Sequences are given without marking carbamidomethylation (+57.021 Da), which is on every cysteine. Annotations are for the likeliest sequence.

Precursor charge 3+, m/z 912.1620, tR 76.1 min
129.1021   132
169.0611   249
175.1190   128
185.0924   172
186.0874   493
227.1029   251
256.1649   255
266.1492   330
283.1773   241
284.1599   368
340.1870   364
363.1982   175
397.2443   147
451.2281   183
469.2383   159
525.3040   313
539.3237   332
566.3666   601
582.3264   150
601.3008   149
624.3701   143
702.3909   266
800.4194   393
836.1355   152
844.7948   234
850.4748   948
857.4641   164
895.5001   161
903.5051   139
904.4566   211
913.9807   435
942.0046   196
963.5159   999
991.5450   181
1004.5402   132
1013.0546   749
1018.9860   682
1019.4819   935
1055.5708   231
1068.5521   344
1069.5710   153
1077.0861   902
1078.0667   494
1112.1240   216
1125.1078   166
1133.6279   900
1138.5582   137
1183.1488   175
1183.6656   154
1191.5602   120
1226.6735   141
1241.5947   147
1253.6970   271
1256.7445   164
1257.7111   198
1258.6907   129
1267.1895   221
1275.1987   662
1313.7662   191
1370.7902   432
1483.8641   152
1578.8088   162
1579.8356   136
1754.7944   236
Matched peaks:
175.1190 y1 +R
363.1982 y3 +ST
800.4194 y13++
913.9807 y15++ +NL
963.5159 y16++ +V
1013.0546 y17++ +V
1077.0861 y18++ +Q
1133.6279 y19++ +L
1183.1488 y20++ +V
1226.6735 y21++ +S
1275.1987 y22++ +P
186.0874 b2 +GQ
469.2383 b5 +PSV
582.3264 b6 +L
1125.1078 y19-NH3++
169.0611 b2-NH3
451.2281 b5-H2O
266.1492 internal PSV-H2O
284.1599 internal PSV
397.2443 internal PSVL
525.3040 internal PSVLQ
624.3701 internal PSVLQV
Proposed sequence: GQPSVLQVVNLPIVERPVCK(carb)DSTR
How sure: outside chance, 30%
Could also be: another sequence or form (favoured, 70%)

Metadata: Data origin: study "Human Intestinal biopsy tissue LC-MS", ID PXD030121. The sample comes from Homo sapiens. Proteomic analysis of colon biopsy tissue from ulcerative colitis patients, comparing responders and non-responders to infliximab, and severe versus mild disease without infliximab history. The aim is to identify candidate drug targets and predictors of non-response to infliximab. Enzymatic digestion was performed using trypsin. Fragmentation was carried out by HCD, with Orbitrap Exploris 480 as the instrument.